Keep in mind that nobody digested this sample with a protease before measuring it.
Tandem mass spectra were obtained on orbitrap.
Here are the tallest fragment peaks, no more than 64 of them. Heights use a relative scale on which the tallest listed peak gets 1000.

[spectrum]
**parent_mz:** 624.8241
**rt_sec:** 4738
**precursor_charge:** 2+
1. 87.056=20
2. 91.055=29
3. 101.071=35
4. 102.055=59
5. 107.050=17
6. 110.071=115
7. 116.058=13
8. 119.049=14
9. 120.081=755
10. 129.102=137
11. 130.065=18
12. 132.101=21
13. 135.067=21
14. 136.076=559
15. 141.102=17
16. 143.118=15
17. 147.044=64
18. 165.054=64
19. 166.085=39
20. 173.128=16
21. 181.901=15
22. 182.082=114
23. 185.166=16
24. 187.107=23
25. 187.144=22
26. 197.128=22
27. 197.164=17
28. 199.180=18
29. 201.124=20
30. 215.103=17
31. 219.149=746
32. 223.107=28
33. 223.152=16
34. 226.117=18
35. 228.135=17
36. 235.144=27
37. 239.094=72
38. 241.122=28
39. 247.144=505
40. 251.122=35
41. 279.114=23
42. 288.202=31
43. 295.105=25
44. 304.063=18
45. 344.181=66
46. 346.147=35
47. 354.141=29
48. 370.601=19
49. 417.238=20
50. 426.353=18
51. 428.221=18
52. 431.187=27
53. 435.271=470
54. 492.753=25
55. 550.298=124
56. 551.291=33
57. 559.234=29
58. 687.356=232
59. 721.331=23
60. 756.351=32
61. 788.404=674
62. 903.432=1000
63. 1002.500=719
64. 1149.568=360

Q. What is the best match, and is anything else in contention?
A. VFVDTHDLRF (confidence 99%)

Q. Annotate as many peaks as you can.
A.
166.085 → y1 +F
435.271 → y3 +LR
550.298 → y4 +D
687.356 → y5 +H
344.181 → y5^2
788.404 → y6 +T
903.432 → y7 +D
1002.500 → y8 +V
1149.568 → y9 +F
247.144 → b2 +VF
492.753 → y8-H2O^2
219.149 → a2
187.107 → internal VD-CO
215.103 → internal VD
354.141 → internal DTH
110.071 → immonium H
120.081 → immonium F

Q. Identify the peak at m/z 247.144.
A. You are looking at b2 at m/z 247.144, which corresponds to the first 2 residues (VF), charge 1+.